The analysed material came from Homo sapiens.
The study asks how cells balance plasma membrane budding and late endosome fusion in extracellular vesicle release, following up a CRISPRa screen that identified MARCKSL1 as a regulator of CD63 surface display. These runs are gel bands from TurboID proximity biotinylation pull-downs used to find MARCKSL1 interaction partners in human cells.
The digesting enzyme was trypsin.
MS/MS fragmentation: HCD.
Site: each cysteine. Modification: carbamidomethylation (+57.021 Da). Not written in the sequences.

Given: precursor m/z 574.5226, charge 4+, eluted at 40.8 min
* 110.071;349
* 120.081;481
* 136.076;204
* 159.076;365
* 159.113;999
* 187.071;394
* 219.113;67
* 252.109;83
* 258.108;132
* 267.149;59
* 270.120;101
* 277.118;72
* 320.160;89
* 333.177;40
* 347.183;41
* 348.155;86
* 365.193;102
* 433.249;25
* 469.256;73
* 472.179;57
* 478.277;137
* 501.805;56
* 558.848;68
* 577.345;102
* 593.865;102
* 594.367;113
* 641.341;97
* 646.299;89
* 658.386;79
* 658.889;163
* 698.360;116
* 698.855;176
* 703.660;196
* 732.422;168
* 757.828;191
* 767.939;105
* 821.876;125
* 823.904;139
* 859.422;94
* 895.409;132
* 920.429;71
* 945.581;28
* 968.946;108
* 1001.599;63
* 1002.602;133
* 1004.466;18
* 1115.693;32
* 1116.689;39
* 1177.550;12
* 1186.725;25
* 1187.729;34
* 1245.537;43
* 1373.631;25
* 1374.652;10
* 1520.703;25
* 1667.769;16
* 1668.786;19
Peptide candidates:
1) SVTAFFKWLREAEEESDHN (confidence 90%)
PTMs: none
Formula: C102H147N27O34
Monoisotopic mass: 2294.0604 Da
Precursor error: +0.4 ppm
Matched intensity: 44%
Backbone bonds with an ion: 8 of 18
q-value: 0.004
Species: Homo sapiens
Observed mass: 2294.061 Da
Order taken from the database: S1-V2, W8-E15, S16-D17, H18-N19
Fragment ions: imm. H at 110.07 | imm. F at 120.08 | a2 at 159.11 | AF internal at 219.11 | y2-H2O at 252.11 | y2 at 270.12 | TAF internal at 320.16 | y4 at 472.18 | y15+++ at 646.30 | y17+++ at 703.66 | y12++ at 757.83 | y13++ at 821.88 | y14++ at 895.41 | y15++ at 968.95 | y16++ at 1004.47